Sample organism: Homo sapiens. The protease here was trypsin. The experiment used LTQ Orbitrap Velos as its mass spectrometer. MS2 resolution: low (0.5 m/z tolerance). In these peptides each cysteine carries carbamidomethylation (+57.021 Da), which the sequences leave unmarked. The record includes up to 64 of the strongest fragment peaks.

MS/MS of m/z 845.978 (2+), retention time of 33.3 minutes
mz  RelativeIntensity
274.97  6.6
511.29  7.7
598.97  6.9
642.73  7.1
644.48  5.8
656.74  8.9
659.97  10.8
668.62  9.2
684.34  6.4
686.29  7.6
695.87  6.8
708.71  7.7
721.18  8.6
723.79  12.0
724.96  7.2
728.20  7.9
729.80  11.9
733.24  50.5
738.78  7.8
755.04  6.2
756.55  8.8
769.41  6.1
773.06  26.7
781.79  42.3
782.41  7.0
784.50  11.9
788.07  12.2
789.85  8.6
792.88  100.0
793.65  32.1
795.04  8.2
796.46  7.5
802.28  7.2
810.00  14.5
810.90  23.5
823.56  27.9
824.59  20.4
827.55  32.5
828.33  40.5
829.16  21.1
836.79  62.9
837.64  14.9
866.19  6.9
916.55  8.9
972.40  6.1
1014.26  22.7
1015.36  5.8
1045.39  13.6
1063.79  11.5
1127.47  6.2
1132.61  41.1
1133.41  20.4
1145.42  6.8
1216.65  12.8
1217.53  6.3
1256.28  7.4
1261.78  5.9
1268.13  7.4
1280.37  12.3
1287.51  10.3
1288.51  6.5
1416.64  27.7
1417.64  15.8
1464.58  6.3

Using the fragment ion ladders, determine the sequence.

The precursor has m/z 845.978 and charge 2+, which gives a neutral mass of 1689.941 Da.

y ladder from the C-terminus, baseline water + proton = 19.018:
y2 274.97: +255.95 = a gap consistent with K/Q + K/Q
y ion 916.55: +641.58 = an unresolved gap
y ion 1045.39: +128.84 = E
y ion 1132.61: +87.22 = S
y ion 1464.58: +331.97 = an unresolved gap
Remainder from the last y ion to MH+: 226.37 = possibly E + P, or L/I + L/I

b-ion series, N-terminus onward, starting at 1.007 (a proton):
b ion 1145.42: +1144.41 = an unresolved gap
b ion 1216.65: +71.23 = A
b ion 1287.51: +70.86 = A
b ion 1416.64: +129.13 = E
Interval from the last b ion to the full peptide (MH+ less H2O): 256.30 = a gap consistent with K/Q + K/Q

Across the two ladders, b 1145.42 to the complement of y 916.55: 370.01 = an unresolved gap

Reading, N- to C-terminus: <226.37><331.97>SE<370.01>AAE<255.95> (unresolved stretches are given as masses).

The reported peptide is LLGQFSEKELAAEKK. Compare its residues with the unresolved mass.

LL weighs 226.168, for the gap of 226.37.
GQF weighs 332.148, for the gap of 331.97.
KEL weighs 370.222, for the gap of 370.01.
KK weighs 256.190, for the gap of 255.95.
Whole peptide: calculated 1689.930 Da, measured 1689.941.

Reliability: 99%
Fragment matches: 274.97 [y2]; 723.79 [y13-H2O^2]; 733.24 [y13^2]; 773.06 [b14^2]; 789.85 [y14^2]; 836.79 [parent-H2O^2]; 916.55 [y8]; 1014.26 [b9-H2O]; 1045.39 [y9]; 1127.47 [b10-H2O]; 1132.61 [y10]; 1133.41 [y10+i]; 1145.42 [b10]; 1216.65 [b11]; 1217.53 [b11+i]; 1261.78 [y11-H2O]; 1287.51 [b12]; 1288.51 [b12+i]; 1416.64 [b13]; 1417.64 [b13+i]; 1464.58 [y13]